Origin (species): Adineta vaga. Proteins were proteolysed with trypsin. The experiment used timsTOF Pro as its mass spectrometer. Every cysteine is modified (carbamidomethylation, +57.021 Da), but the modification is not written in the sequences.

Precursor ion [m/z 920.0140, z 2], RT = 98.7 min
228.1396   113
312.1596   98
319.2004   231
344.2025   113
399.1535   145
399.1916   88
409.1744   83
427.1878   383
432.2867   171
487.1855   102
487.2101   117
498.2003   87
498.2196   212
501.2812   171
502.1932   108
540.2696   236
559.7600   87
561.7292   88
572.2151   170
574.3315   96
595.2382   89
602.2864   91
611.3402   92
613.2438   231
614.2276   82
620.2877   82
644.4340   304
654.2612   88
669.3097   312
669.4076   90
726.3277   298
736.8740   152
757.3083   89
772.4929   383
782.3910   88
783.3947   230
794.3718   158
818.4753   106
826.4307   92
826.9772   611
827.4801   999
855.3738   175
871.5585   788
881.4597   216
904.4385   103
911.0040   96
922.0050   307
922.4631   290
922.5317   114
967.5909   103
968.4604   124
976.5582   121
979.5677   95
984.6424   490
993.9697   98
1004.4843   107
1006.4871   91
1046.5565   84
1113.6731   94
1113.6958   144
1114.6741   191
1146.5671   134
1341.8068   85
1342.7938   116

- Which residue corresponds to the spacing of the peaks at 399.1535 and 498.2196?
  The difference is 99.0661, which corresponds to valine (V), residue mass 99.0684.

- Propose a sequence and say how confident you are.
  DAPDVDLEIVQLVLATK
Match probability: 99%

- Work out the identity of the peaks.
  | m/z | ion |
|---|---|
| 319.2004 | y3 |
| 432.2867 | y4 |
| 644.4340 | y6 |
| 772.4929 | y7 |
| 871.5585 | y8 |
| 984.6424 | y9 |
| 1113.6958 | y10 |
| 1341.8068 | y12 |
| 826.9772 | y15^2 |
| 399.1535 | b4 |
| 498.2196 | b5 |
| 613.2438 | b6 |
| 726.3277 | b7 |
| 855.3738 | b8 |
| 968.4604 | b9 |
| 818.4753 | y15-17^2 |
| 595.2382 | b6-18 |
| 911.0040 | prec-18^2 |
| 540.2696 | internal-PDVDL |
| 669.3097 | internal-PDVDLE |
| 827.4801 | y15^2 isotope |

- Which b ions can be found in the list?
  b4, b5, b6, b7, b8 and b9.